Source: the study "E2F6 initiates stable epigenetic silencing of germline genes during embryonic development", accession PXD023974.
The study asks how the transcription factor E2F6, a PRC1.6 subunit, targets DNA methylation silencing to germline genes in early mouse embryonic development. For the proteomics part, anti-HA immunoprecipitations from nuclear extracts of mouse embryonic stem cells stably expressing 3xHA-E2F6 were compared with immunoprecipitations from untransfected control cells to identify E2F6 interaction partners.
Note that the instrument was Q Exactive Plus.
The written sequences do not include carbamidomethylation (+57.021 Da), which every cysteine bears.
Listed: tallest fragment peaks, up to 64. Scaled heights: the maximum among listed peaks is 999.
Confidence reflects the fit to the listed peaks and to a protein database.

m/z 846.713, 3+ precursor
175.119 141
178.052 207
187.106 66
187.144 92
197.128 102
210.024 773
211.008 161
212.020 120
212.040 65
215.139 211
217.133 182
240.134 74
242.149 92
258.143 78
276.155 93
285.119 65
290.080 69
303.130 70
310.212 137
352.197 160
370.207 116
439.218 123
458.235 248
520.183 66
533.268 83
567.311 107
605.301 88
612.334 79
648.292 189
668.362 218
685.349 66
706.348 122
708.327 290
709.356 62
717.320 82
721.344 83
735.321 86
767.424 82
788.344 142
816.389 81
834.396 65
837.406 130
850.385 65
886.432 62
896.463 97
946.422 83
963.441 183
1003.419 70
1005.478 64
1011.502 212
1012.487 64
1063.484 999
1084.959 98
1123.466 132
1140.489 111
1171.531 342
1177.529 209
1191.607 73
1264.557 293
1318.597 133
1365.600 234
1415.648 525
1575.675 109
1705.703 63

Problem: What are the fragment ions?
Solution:
mz,ion
276.155,y2
439.218,y3
567.311,y4
668.362,y5
767.424,y6
896.463,y7
1011.502,y8
1171.531,y9
1318.597,y10
1415.648,y11
708.327,y11++
1575.675,y12
788.344,y12++
1003.419,y16++
1084.959,y17++
242.149,b2
370.207,b3
533.268,b4
648.292,b5
735.321,b6
834.396,b7
963.441,b8
1123.466,b9
258.143,y2-H2O
1140.489,y18-NH3++
352.197,b3-H2O
717.320,b6-H2O
816.389,b7-H2O
946.422,b8-NH3
187.106,SV internal
290.080,EC internal
520.183,PFCD internal

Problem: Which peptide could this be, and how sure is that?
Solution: (ac)-AKQYDSVECPFCDEVTKYEK
Match confidence: 0.99
Competing matches: none in contention

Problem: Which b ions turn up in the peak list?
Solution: b2, b3, b4, b5, b6, b7, b8 and b9.

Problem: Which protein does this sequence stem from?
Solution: Cyclin-dependent kinase 9 (Cdk9, Q99J95), residues 2 to 21.